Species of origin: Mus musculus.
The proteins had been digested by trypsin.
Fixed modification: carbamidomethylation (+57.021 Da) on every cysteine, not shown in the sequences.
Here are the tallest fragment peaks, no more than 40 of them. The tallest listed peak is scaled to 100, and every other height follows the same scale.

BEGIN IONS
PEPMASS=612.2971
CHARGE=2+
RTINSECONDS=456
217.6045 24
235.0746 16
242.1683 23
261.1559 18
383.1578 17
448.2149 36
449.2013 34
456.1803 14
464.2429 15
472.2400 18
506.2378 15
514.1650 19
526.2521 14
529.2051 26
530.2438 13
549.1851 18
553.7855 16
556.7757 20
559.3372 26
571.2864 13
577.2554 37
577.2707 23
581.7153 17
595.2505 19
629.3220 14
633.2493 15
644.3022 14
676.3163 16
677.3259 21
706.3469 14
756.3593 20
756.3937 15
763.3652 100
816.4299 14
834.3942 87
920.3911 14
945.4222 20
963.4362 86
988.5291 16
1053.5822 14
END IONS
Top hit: LFEASVETGDR
Reliability: firm, 99%
Mods: none; Precursor mass error: -2.7 ppm; Explained intensity: 43%; Backbone bonds with an ion: 6 of 10; Protein match: Cytosol aminopeptidase (Lap3, Q9CPY7); Location: 418-428; Neutral mass: 1222.580 Da; Residues the ladder does not order: L1-F2, T8-R11
Fragment annotation: 763.3652 y7, 834.3942 y8, 963.4362 y9, 577.2554 y5, 448.2149 y4, 945.4222 y9-H2O, 261.1559 b2, 676.3163 y6, 629.3220 b6-H2O